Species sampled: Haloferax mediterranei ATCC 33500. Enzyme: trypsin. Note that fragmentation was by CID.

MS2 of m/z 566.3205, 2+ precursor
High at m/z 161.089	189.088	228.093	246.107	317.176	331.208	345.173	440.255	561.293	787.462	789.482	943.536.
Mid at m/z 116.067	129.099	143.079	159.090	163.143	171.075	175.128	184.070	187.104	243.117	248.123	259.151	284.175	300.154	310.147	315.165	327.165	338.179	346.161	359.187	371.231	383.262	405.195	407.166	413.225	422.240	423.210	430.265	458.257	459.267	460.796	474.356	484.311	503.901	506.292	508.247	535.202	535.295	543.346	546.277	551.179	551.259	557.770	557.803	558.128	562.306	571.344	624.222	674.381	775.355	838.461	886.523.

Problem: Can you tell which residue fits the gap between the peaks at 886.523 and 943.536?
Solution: Taking the difference yields 57.013, in agreement with glycine (G), residue mass 57.021.

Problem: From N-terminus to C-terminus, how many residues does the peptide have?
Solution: Peptide length = 11 residues.

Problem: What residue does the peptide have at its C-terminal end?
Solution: R, arginine.

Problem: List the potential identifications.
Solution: STGVLITEGVR
Est. probability: 0.99

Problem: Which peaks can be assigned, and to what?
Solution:
a2	161.089
b2-H2O	171.075
b2	189.088
b3-H2O	228.093
b3	246.107
b4-H2O	327.165
y3	331.208
b4	345.173
int GVLI	383.262
a5	430.265
b5-H2O	440.255
b5	458.257
a6	543.346
parent-NH3^2	557.803
y5	561.293
b6	571.344
y6	674.381
y7	787.462
y8	886.523
y9	943.536